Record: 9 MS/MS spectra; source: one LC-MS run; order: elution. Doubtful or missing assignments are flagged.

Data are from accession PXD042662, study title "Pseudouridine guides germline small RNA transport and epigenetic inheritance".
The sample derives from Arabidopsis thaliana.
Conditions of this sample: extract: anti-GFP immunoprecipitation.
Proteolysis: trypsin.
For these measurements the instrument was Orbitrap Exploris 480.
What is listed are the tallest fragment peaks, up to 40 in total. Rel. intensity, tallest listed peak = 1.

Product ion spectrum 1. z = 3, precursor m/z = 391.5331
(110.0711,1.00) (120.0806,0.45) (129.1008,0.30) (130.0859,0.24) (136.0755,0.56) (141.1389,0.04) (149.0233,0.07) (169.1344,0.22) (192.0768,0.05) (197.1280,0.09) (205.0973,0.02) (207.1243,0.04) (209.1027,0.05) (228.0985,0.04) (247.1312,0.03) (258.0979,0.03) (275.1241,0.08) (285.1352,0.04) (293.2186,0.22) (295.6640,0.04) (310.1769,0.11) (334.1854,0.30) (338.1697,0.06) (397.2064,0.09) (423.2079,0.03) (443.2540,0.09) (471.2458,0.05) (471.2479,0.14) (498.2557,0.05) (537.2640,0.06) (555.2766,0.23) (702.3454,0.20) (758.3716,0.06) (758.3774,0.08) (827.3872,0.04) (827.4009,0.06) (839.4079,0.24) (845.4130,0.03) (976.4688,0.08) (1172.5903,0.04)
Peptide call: (+26)-VAHHFGTSYK - 0.85
Modified residues: an acetaldehyde adduct on the N-terminus | Backbone bonds with an ion: 7 of 9
Marked peaks:
(110.0711,1.00)[immonium H] (120.0806,0.45)[immonium F] (129.1008,0.30)[y1-H2O] (130.0859,0.24)[y1-NH3] (136.0755,0.56)[immonium Y] (141.1389,0.04)[n/a] (149.0233,0.07)[n/a] (169.1344,0.22)[a2] (192.0768,0.05)[n/a] (197.1280,0.09)[b2] (205.0973,0.02)[internal FG] (207.1243,0.04)[n/a] (209.1027,0.05)[internal AH] (228.0985,0.04)[n/a] (247.1312,0.03)[internal HH-CO] (258.0979,0.03)[n/a] (275.1241,0.08)[internal HH] (285.1352,0.04)[internal HF] (293.2186,0.22)[n/a] (295.6640,0.04)[n/a] (310.1769,0.11)[y2] (334.1854,0.30)[b3] (338.1697,0.06)[b6++] (397.2064,0.09)[y3] (423.2079,0.03)[b8-H2O++] (443.2540,0.09)[a4] (471.2458,0.05)[b4] (471.2479,0.14)[n/a] (498.2557,0.05)[y4] (537.2640,0.06)[y5-H2O] (555.2766,0.23)[y5] (702.3454,0.20)[y6] (758.3716,0.06)[b7-H2O] (758.3774,0.08)[n/a] (827.3872,0.04)[n/a] (827.4009,0.06)[n/a] (839.4079,0.24)[y7] (845.4130,0.03)[b8-H2O] (976.4688,0.08)[y8] (1172.5903,0.04)[prec]

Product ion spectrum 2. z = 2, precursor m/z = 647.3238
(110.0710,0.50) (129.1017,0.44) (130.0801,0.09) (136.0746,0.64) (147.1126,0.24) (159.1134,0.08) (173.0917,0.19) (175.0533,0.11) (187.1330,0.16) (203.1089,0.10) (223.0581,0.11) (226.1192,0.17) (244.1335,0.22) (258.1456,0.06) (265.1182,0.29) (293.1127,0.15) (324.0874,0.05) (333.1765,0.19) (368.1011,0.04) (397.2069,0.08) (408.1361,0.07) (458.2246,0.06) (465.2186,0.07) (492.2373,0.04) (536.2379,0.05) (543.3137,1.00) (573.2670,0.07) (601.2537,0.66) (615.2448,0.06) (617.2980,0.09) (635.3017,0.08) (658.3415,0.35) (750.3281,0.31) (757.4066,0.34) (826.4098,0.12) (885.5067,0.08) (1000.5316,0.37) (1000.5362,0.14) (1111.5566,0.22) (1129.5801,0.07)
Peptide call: YEDKVDPLGEK as its M+1 isotope - 0.99
Modified residues: none | Elemental formula: C57H89N13O21 | Backbone bonds with an ion: 8 of 10
Marked peaks:
(110.0710,0.50)[n/a] (129.1017,0.44)[y1-H2O] (130.0801,0.09)[n/a] (136.0746,0.64)[immonium Y] (147.1126,0.24)[y1] (159.1134,0.08)[n/a] (173.0917,0.19)[n/a] (175.0533,0.11)[n/a] (187.1330,0.16)[n/a] (203.1089,0.10)[n/a] (223.0581,0.11)[n/a] (226.1192,0.17)[n/a] (244.1335,0.22)[n/a] (258.1456,0.06)[y2-H2O] (265.1182,0.29)[a2] (293.1127,0.15)[b2] (324.0874,0.05)[n/a] (333.1765,0.19)[y3] (368.1011,0.04)[n/a] (397.2069,0.08)[internal PLGE] (408.1361,0.07)[b3] (458.2246,0.06)[internal DKVD] (465.2186,0.07)[n/a] (492.2373,0.04)[n/a] (536.2379,0.05)[b4] (543.3137,1.00)[y5] (573.2670,0.07)[n/a] (601.2537,0.66)[n/a] (615.2448,0.06)[n/a] (617.2980,0.09)[b5-H2O] (635.3017,0.08)[b5] (658.3415,0.35)[y6] (750.3281,0.31)[b6] (757.4066,0.34)[y7] (826.4098,0.12)[n/a] (885.5067,0.08)[y8] (1000.5316,0.37)[y9] (1000.5362,0.14)[n/a] (1111.5566,0.22)[y10-H2O] (1129.5801,0.07)[y10]

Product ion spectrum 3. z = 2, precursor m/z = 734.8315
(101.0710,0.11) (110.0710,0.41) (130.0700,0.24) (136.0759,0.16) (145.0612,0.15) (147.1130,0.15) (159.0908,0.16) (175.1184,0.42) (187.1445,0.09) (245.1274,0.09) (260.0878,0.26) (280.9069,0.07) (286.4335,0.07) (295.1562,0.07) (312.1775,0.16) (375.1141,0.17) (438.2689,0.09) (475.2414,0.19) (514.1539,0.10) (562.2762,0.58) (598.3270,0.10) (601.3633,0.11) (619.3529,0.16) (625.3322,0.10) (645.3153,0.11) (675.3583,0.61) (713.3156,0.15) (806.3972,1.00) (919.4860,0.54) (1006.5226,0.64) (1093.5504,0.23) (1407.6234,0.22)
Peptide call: SGDDSSLMLSYHR as its M+1 isotope - 0.99
Modified residues: none | Elemental formula: C60H94N18O23S | Backbone bonds with an ion: 11 of 12
Marked peaks:
(101.0710,0.11)[n/a] (110.0710,0.41)[immonium H] (130.0700,0.24)[n/a] (136.0759,0.16)[immonium Y] (145.0612,0.15)[b2] (147.1130,0.15)[n/a] (159.0908,0.16)[n/a] (175.1184,0.42)[y1] (187.1445,0.09)[n/a] (245.1274,0.09)[n/a] (260.0878,0.26)[b3] (280.9069,0.07)[n/a] (286.4335,0.07)[n/a] (295.1562,0.07)[y2-NH3] (312.1775,0.16)[y2] (375.1141,0.17)[b4] (438.2689,0.09)[n/a] (475.2414,0.19)[y3] (514.1539,0.10)[n/a] (562.2762,0.58)[y4] (598.3270,0.10)[n/a] (601.3633,0.11)[n/a] (619.3529,0.16)[n/a] (625.3322,0.10)[n/a] (645.3153,0.11)[n/a] (675.3583,0.61)[y5] (713.3156,0.15)[n/a] (806.3972,1.00)[y6] (919.4860,0.54)[y7] (1006.5226,0.64)[y8] (1093.5504,0.23)[y9] (1407.6234,0.22)[n/a]

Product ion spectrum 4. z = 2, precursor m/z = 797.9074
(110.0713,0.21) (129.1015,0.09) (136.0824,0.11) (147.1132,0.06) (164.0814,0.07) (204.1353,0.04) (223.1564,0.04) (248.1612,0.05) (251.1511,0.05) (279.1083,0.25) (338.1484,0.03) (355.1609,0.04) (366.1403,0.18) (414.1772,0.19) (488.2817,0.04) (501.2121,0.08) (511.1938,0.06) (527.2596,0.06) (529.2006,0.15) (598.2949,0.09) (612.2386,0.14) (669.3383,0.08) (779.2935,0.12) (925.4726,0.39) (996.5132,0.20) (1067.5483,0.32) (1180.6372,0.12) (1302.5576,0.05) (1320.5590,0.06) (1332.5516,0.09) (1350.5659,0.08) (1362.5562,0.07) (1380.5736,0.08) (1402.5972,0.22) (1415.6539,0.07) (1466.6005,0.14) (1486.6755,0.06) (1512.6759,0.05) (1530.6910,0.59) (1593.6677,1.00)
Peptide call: FEHLAAPQPDEIAR as its M+1 isotope - 0.90
Modified residues: none | Elemental formula: C71H108N20O22 | Backbone bonds with an ion: 5 of 13
Marked peaks:
(110.0713,0.21)[immonium H] (129.1015,0.09)[n/a] (136.0824,0.11)[n/a] (147.1132,0.06)[n/a] (164.0814,0.07)[n/a] (204.1353,0.04)[n/a] (223.1564,0.04)[n/a] (248.1612,0.05)[n/a] (251.1511,0.05)[n/a] (279.1083,0.25)[n/a] (338.1484,0.03)[n/a] (355.1609,0.04)[n/a] (366.1403,0.18)[n/a] (414.1772,0.19)[b3] (488.2817,0.04)[y4] (501.2121,0.08)[n/a] (511.1938,0.06)[n/a] (527.2596,0.06)[b4] (529.2006,0.15)[n/a] (598.2949,0.09)[b5] (612.2386,0.14)[n/a] (669.3383,0.08)[b6] (779.2935,0.12)[n/a] (925.4726,0.39)[y8] (996.5132,0.20)[y9] (1067.5483,0.32)[y10] (1180.6372,0.12)[y11] (1302.5576,0.05)[n/a] (1320.5590,0.06)[n/a] (1332.5516,0.09)[n/a] (1350.5659,0.08)[n/a] (1362.5562,0.07)[n/a] (1380.5736,0.08)[n/a] (1402.5972,0.22)[n/a] (1415.6539,0.07)[n/a] (1466.6005,0.14)[n/a] (1486.6755,0.06)[n/a] (1512.6759,0.05)[n/a] (1530.6910,0.59)[n/a] (1593.6677,1.00)[n/a]

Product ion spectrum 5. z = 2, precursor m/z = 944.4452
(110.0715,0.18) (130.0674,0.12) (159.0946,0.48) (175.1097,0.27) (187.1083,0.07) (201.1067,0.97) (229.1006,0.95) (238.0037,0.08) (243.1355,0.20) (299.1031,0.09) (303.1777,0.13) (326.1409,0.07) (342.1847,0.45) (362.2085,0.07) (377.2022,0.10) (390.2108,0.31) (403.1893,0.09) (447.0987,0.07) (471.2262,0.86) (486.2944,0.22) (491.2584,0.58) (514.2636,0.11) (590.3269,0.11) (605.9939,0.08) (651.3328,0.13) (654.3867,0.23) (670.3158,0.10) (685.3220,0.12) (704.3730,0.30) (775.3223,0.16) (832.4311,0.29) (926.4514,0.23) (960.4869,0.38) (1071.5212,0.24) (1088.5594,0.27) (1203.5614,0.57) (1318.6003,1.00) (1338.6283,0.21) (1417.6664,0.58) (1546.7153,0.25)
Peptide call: (+26)-AMLEVDDQQQNVTSQR - 0.85
Modified residues: an acetaldehyde adduct on the N-terminus | Backbone bonds with an ion: 12 of 15
Marked peaks:
(110.0715,0.18)[n/a] (130.0674,0.12)[n/a] (159.0946,0.48)[n/a] (175.1097,0.27)[n/a] (187.1083,0.07)[n/a] (201.1067,0.97)[a2] (229.1006,0.95)[b2] (238.0037,0.08)[n/a] (243.1355,0.20)[internal LE] (299.1031,0.09)[n/a] (303.1777,0.13)[y2] (326.1409,0.07)[n/a] (342.1847,0.45)[b3] (362.2085,0.07)[n/a] (377.2022,0.10)[n/a] (390.2108,0.31)[y3] (403.1893,0.09)[n/a] (447.0987,0.07)[n/a] (471.2262,0.86)[b4] (486.2944,0.22)[n/a] (491.2584,0.58)[y4] (514.2636,0.11)[n/a] (590.3269,0.11)[y5] (605.9939,0.08)[n/a] (651.3328,0.13)[n/a] (654.3867,0.23)[n/a] (670.3158,0.10)[n/a] (685.3220,0.12)[b6] (704.3730,0.30)[y6] (775.3223,0.16)[n/a] (832.4311,0.29)[y7] (926.4514,0.23)[n/a] (960.4869,0.38)[y8] (1071.5212,0.24)[y9-NH3] (1088.5594,0.27)[n/a] (1203.5614,0.57)[y10] (1318.6003,1.00)[y11] (1338.6283,0.21)[n/a] (1417.6664,0.58)[y12] (1546.7153,0.25)[y13]

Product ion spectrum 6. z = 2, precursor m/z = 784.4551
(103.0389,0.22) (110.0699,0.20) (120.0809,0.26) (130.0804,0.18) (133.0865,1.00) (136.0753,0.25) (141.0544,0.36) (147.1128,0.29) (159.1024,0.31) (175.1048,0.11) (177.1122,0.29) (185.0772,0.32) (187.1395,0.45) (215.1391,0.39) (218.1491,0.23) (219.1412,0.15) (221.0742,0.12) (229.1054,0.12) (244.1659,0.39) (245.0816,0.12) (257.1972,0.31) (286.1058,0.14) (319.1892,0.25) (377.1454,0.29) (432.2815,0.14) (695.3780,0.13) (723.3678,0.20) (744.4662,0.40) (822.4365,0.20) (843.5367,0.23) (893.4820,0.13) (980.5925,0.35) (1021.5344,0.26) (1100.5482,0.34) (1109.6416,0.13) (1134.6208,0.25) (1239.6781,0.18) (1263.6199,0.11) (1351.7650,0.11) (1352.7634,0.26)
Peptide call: TLLEEHVAAGILTAK as its M+2 isotope - 0.99
Modified residues: none | Elemental formula: C70H120N18O22 | Backbone bonds with an ion: 10 of 14
Marked peaks:
(103.0389,0.22)[n/a] (110.0699,0.20)[immonium H] (120.0809,0.26)[n/a] (130.0804,0.18)[n/a] (133.0865,1.00)[n/a] (136.0753,0.25)[n/a] (141.0544,0.36)[n/a] (147.1128,0.29)[y1] (159.1024,0.31)[n/a] (175.1048,0.11)[n/a] (177.1122,0.29)[n/a] (185.0772,0.32)[n/a] (187.1395,0.45)[n/a] (215.1391,0.39)[b2] (218.1491,0.23)[y2] (219.1412,0.15)[n/a] (221.0742,0.12)[n/a] (229.1054,0.12)[n/a] (244.1659,0.39)[n/a] (245.0816,0.12)[n/a] (257.1972,0.31)[n/a] (286.1058,0.14)[n/a] (319.1892,0.25)[n/a] (377.1454,0.29)[n/a] (432.2815,0.14)[y4] (695.3780,0.13)[a6] (723.3678,0.20)[b6] (744.4662,0.40)[y8] (822.4365,0.20)[b7] (843.5367,0.23)[y9] (893.4820,0.13)[b8] (980.5925,0.35)[y10] (1021.5344,0.26)[b10] (1100.5482,0.34)[n/a] (1109.6416,0.13)[y11] (1134.6208,0.25)[b11] (1239.6781,0.18)[n/a] (1263.6199,0.11)[n/a] (1351.7650,0.11)[y13] (1352.7634,0.26)[y13 M+1]

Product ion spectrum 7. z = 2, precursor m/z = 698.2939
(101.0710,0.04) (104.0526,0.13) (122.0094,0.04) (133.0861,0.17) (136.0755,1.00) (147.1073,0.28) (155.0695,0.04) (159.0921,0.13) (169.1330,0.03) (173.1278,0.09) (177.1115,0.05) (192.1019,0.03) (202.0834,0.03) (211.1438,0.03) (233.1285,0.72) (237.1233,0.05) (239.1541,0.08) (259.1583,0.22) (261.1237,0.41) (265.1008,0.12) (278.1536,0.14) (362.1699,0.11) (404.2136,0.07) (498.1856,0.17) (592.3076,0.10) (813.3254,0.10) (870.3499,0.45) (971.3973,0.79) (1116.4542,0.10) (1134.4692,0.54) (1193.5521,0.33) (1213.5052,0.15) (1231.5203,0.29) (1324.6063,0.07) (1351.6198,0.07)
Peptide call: YPYTGSLDC(mmts)AMK as its M+1 isotope - 0.99
Modified residues: methylthio (MMTS) blocking on C9 | Elemental formula: C60H91N13O19S3 | Backbone bonds with an ion: 7 of 11
Marked peaks:
(101.0710,0.04)[n/a] (104.0526,0.13)[immonium M] (122.0094,0.04)[n/a] (133.0861,0.17)[n/a] (136.0755,1.00)[immonium Y] (147.1073,0.28)[n/a] (155.0695,0.04)[n/a] (159.0921,0.13)[n/a] (169.1330,0.03)[n/a] (173.1278,0.09)[n/a] (177.1115,0.05)[n/a] (192.1019,0.03)[n/a] (202.0834,0.03)[n/a] (211.1438,0.03)[n/a] (233.1285,0.72)[a2] (237.1233,0.05)[n/a] (239.1541,0.08)[n/a] (259.1583,0.22)[n/a] (261.1237,0.41)[b2] (265.1008,0.12)[n/a] (278.1536,0.14)[y2] (362.1699,0.11)[internal PYT] (404.2136,0.07)[n/a] (498.1856,0.17)[y4] (592.3076,0.10)[n/a] (813.3254,0.10)[y7] (870.3499,0.45)[y8] (971.3973,0.79)[y9] (1116.4542,0.10)[y10-H2O] (1134.4692,0.54)[y10] (1193.5521,0.33)[n/a] (1213.5052,0.15)[y11-H2O] (1231.5203,0.29)[y11] (1324.6063,0.07)[n/a] (1351.6198,0.07)[n/a]

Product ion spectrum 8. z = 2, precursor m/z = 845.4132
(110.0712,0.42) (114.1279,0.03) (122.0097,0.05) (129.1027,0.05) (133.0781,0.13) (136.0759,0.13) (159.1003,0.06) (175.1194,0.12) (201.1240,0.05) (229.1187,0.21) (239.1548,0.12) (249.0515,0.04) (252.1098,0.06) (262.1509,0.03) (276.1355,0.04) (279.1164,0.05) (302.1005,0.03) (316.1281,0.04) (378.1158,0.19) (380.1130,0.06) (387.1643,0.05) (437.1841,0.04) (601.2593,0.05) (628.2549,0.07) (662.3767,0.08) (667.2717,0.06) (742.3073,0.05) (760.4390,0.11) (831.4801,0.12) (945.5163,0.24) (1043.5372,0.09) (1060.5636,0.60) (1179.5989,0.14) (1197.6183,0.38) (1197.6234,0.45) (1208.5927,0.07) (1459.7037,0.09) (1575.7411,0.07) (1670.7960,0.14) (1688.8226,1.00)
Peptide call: IDC(mmts)IHN(deam)NAVMELLR as its M+2 isotope - 0.65; alternatively IDC(mmts)IHNN(deam)AVMELLR as its M+2 isotope - 0.15; alternatively IDC(mmts)IHNNAVMELLR as its M+3 isotope - 0.10
Either deamidation, or the instrument picked a heavier isotope.
Protein: Probable nucleolar protein 5-2 (NOP5-2, Q9MAB3)
Marked peaks (first sequence):
(110.0712,0.42)[immonium H] (114.1279,0.03)[n/a] (122.0097,0.05)[n/a] (129.1027,0.05)[n/a] (133.0781,0.13)[n/a] (136.0759,0.13)[n/a] (159.1003,0.06)[n/a] (175.1194,0.12)[y1] (201.1240,0.05)[a2] (229.1187,0.21)[b2] (239.1548,0.12)[n/a] (249.0515,0.04)[n/a] (252.1098,0.06)[n/a] (262.1509,0.03)[n/a] (276.1355,0.04)[n/a] (279.1164,0.05)[n/a] (302.1005,0.03)[n/a] (316.1281,0.04)[n/a] (378.1158,0.19)[b3] (380.1130,0.06)[n/a] (387.1643,0.05)[n/a] (437.1841,0.04)[n/a] (601.2593,0.05)[n/a] (628.2549,0.07)[b5] (662.3767,0.08)[n/a] (667.2717,0.06)[n/a] (742.3073,0.05)[n/a] (760.4390,0.11)[y6] (831.4801,0.12)[y7] (945.5163,0.24)[y8] (1043.5372,0.09)[y9-NH3] (1060.5636,0.60)[y9] (1179.5989,0.14)[y10-H2O] (1197.6183,0.38)[y10] (1197.6234,0.45)[n/a] (1208.5927,0.07)[n/a] (1459.7037,0.09)[y12] (1575.7411,0.07)[n/a] (1670.7960,0.14)[n/a] (1688.8226,1.00)[n/a]

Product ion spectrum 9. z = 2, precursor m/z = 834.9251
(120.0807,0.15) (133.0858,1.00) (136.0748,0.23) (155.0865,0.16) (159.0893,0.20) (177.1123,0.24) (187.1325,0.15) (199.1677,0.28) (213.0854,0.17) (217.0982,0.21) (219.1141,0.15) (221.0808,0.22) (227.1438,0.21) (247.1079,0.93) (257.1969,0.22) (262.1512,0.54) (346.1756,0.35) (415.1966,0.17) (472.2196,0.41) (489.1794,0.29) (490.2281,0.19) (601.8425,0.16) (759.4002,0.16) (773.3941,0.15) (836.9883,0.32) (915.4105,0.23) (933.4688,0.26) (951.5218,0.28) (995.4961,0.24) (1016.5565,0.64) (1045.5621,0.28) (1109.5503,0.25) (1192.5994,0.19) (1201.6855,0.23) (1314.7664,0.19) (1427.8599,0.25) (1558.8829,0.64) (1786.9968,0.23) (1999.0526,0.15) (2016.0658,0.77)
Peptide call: (+26)-YGVSGYPTIQWFPK - 0.40
Marked peaks:
(120.0807,0.15)[immonium F] (133.0858,1.00)[n/a] (136.0748,0.23)[immonium Y] (155.0865,0.16)[n/a] (159.0893,0.20)[immonium W] (177.1123,0.24)[n/a] (187.1325,0.15)[n/a] (199.1677,0.28)[n/a] (213.0854,0.17)[n/a] (217.0982,0.21)[n/a] (219.1141,0.15)[a2] (221.0808,0.22)[n/a] (227.1438,0.21)[n/a] (247.1079,0.93)[b2] (257.1969,0.22)[n/a] (262.1512,0.54)[n/a] (346.1756,0.35)[b3] (415.1966,0.17)[b4-H2O] (472.2196,0.41)[b5-H2O] (489.1794,0.29)[n/a] (490.2281,0.19)[b5] (601.8425,0.16)[n/a] (759.4002,0.16)[n/a] (773.3941,0.15)[internal PTIQWF] (836.9883,0.32)[n/a] (915.4105,0.23)[n/a] (933.4688,0.26)[n/a] (951.5218,0.28)[n/a] (995.4961,0.24)[n/a] (1016.5565,0.64)[y8] (1045.5621,0.28)[n/a] (1109.5503,0.25)[n/a] (1192.5994,0.19)[n/a] (1201.6855,0.23)[n/a] (1314.7664,0.19)[n/a] (1427.8599,0.25)[n/a] (1558.8829,0.64)[n/a] (1786.9968,0.23)[n/a] (1999.0526,0.15)[n/a] (2016.0658,0.77)[n/a]